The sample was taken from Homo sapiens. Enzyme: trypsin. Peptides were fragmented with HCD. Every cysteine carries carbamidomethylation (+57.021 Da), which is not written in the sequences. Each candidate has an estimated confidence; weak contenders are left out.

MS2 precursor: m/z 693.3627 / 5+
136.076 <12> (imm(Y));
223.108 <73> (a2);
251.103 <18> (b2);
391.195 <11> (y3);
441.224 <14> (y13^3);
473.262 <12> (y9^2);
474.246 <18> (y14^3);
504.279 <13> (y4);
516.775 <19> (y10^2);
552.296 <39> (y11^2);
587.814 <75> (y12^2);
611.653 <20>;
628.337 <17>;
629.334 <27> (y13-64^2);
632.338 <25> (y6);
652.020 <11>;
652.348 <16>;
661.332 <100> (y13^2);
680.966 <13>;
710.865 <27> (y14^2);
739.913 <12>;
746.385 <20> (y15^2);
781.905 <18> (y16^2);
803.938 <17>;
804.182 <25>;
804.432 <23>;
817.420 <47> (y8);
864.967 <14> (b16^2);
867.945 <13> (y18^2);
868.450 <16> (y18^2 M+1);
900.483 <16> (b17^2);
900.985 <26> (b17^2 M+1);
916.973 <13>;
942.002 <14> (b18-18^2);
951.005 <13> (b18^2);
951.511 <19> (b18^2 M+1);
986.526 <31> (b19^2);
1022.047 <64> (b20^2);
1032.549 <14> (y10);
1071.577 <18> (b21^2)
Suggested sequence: SYDALVHFGKRGLNVAATAAVM(ox)AASKGQGALSER
Confidence: probable, 90%
Mods: oxidation on M22; Formula: C149H244N46O47S; Error: -1.9 ppm; Explained intensity: 83%; Bond coverage: 15 of 33; Source protein: Receptor expression-enhancing protein 1 (REEP1, Q9H902); Protein's organism: Homo sapiens; Residues whose order the peaks leave open: S1-Y2, D3-A16, G27-Q28, G29-A30, S32-R34